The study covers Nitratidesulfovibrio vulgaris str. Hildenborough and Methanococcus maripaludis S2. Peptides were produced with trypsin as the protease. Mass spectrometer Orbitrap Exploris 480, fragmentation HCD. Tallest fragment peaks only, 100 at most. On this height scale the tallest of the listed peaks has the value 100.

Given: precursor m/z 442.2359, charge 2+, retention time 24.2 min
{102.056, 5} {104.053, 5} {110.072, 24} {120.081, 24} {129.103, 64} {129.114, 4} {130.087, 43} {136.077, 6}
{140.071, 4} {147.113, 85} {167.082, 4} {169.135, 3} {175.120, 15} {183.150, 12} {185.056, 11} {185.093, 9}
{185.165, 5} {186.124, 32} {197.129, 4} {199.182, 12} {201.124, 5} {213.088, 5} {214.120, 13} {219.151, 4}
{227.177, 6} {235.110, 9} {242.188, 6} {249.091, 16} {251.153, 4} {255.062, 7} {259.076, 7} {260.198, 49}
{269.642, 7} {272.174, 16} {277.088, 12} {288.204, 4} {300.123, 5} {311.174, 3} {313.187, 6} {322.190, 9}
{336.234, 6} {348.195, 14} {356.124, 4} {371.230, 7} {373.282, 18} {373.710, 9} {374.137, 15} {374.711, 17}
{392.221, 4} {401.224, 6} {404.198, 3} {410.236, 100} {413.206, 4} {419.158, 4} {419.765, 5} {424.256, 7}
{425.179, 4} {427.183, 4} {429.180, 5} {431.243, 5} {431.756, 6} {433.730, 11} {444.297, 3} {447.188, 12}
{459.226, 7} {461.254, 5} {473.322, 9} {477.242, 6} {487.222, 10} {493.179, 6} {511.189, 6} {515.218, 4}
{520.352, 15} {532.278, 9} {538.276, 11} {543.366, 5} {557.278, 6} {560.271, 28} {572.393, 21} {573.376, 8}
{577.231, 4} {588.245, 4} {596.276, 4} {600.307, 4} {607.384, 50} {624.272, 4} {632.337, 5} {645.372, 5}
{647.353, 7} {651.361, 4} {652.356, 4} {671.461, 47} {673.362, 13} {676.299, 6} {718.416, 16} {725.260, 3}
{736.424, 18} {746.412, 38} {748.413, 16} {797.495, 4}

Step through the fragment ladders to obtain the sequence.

Precursor neutral mass is 882.457 Da (m/z 442.2359, charge state 2+).

y ions: C-terminus first, starting mass water plus a proton (19.018):
y1 147.113: +128.095 = K
y2 260.198: +113.085 = L/I
y3 373.282: +113.084 = L/I
y4 520.352: +147.070 = F
y5 607.384: +87.032 = S
y6 736.424: +129.040 = E
Step from the final y ion to the whole peptide (MH+): 147.04 = M(+15.99)

b series, N-terminal residue first, counted from a proton (1.007):
b2 277.088: +276.081 = tentatively E + M(+15.99), order unknown
b4 511.189: +234.101 = tentatively A + Y, or F + S, or H + P, order unknown
b5 624.272: +113.083 = L/I
MH+ less water exceeds the last b ion by 241.18, corresponding to tentatively K + L/I, order unknown

M(+15.99)ESFLLK, calculated mass 882.452 Da, is the peptide that was matched. These steps cannot tell L from I.

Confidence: near certain, 99%
Ions assigned: 102.056 = imm. E, 104.053 = imm. M, 120.081 = imm. F, 129.103 = y1-H2O, 130.087 = y1-NH3, 147.113 = y1, 213.088 = b2-CH4SO, 242.188 = y2-H2O, 249.091 = a2, 259.076 = b2-H2O, 260.198 = y2, 277.088 = b2, 348.195 = internal SFL, 373.282 = y3, 410.236 = parent-CH4SO^2, 447.188 = b4-CH4SO, 493.179 = b4-H2O, 511.189 = b4, 520.352 = y4, 560.271 = b5-CH4SO, 596.276 = a5, 607.384 = y5, 624.272 = b5, 673.362 = b6-CH4SO, 718.416 = y6-H2O, 736.424 = y6